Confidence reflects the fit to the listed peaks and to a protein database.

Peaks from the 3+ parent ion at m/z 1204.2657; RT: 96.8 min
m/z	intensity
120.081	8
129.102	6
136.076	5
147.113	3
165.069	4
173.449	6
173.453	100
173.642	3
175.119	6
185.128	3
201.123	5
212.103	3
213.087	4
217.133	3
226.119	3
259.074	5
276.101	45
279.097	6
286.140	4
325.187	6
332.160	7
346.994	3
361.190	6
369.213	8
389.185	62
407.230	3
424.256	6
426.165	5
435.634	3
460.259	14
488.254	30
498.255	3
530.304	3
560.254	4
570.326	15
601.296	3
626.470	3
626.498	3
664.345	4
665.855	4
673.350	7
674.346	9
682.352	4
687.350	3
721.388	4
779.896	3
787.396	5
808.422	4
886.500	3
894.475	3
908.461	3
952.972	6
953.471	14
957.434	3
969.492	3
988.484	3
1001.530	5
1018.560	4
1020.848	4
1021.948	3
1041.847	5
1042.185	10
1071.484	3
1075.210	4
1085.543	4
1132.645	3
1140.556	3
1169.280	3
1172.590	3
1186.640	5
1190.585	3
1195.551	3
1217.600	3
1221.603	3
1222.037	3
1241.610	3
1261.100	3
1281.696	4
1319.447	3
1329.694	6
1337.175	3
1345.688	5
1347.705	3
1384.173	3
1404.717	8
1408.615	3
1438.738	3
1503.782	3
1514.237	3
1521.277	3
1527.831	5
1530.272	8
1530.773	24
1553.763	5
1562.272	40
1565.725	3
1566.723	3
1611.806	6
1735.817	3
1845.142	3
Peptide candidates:
1. M[Oxidation]QLVPSGVQNVM[Oxidation]EAYLESVVSMGKDVIGEELAR | 90%
Modifications: oxidation on M1 and oxidation on M12
Molecular formula: C154H256N40O53S3
Monoisotopic mass: 3609.7729 Da
Mass error: +0.7 ppm
Matched intensity: 38%
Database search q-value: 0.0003
Source protein: ATP synthase subunit a (atpB, A0AA86ANE9)
Location: 41-73
Marked peaks: 389.185: b3 | 276.101: b2 | 1562.272: b29++ | 488.254: b4 | 460.259: a4 | 674.346: y6 | 1404.717: y13 | 325.187: b3-CH4SO | 424.256: b4-CH4SO | 175.119: y1 | 1611.806: y30++ | 361.190: a3 | 1553.763: b29-NH3++ | 259.074: b2-NH3 | 136.076: Imm-Y | 1001.530: y9 | 1186.640: y11 | 1503.782: y14 | 212.103: b2-CH4SO | 1221.603: y22++ | 886.500: y8

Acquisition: Species listed for the study: Sulfurospirillum multivorans and Sulfurospirillum cavolei NBRC 109482. Sample conditions: material: cells; extract: crude extract, short SDS gel cleanup. Proteolysis was carried out with trypsin. Note that the data were acquired on Orbitrap Fusion with HCD fragmentation.